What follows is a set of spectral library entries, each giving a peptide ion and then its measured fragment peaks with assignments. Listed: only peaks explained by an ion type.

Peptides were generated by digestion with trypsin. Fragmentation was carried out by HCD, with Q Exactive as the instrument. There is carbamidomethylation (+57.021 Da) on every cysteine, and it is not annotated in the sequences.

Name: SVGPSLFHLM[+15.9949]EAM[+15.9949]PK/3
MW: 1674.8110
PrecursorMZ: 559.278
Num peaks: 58
120.081 59 imm(F)
127.087 94 internal GP-CO
129.102 84 y1-H2O
130.086 21 y1-NH3
147.113 51 y1
155.081 70 internal GP
157.097 15 internal VG
159.113 999 a2
167.081 21 internal PS-H2O
173.128 25 internal SL-CO
185.092 21 internal PS
187.107 196 b2
201.123 27 internal SL
224.103 51 internal GPS-H2O
226.154 61 y2-H2O
242.113 80 internal GPS
244.129 23 b3
244.165 265 y2
251.150 15 internal HL
280.165 18 internal PSL-H2O
285.134 45 internal FH
298.176 17 internal PSL
327.202 63 y3-CH4SO
355.196 23 internal GPSL
391.200 29 y3
398.218 22 internal LFH
398.240 14 y4-CH4SO
462.237 40 y4
462.733 46 y8-CH4SO^2+
478.236 32 y12^3+
485.253 20 internal SLFH
494.733 49 y8^2+
536.268 28 y9-CH4SO^2+
536.769 32 y9-CH4SO^2+ M+1
568.267 48 y9^2+
582.303 18 internal PSLFH
591.278 17 y5
592.810 15 y10-CH4SO^2+
593.314 20 y10-CH4SO^2+ M+1
624.808 31 y10^2+
636.325 41 y11-CH4SO^2+
668.324 51 y11^2+
668.825 63 y11^2+ M+1
674.316 51 y6-CH4SO
684.850 28 y12-CH4SO^2+
713.362 122 y13-CH4SO^2+
713.864 124 y13-CH4SO^2+ M+1
716.852 14 y12^2+
717.349 15 y12^2+ M+1
738.313 43 y6
745.361 65 y13^2+
745.862 68 y13^2+ M+1
787.400 76 y7-CH4SO
851.398 44 y7
924.459 78 y8-CH4SO
988.455 31 y8
1071.530 41 y9-CH4SO
1135.529 19 y9
Estimated confidence: very strong